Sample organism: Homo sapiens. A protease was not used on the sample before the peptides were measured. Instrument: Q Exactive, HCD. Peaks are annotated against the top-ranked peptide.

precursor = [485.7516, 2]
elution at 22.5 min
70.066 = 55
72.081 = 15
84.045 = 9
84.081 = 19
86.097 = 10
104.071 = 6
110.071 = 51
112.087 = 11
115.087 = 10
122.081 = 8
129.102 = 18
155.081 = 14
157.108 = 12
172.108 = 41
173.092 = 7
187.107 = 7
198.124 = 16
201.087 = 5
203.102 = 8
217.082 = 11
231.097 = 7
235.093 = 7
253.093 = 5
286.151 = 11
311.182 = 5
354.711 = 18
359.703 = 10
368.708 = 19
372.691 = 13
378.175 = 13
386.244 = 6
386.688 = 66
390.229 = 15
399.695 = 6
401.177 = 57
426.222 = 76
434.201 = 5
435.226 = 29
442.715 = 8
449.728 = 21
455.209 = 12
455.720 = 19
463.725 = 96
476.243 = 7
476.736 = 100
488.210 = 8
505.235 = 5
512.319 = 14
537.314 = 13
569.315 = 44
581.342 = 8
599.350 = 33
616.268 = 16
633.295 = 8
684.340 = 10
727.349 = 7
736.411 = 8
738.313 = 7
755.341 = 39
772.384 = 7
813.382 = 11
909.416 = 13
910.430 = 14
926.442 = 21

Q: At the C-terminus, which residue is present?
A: That is threonine (T).

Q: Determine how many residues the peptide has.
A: 8 residues.

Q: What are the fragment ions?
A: 84.045 = imm. E-H2O; 86.097 = imm. L/I; 110.071 = imm. H; 112.087 = imm. R-NH3; 217.082 = y2-H2O; 235.093 = y2; 286.151 = b2; 359.703 = b6-H2O++; 368.708 = b6++; 426.222 = b7++; 512.319 = b4; 581.342 = b5-H2O; 599.350 = b5; 736.411 = b6

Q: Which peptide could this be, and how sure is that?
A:
  REIISHDT: 99%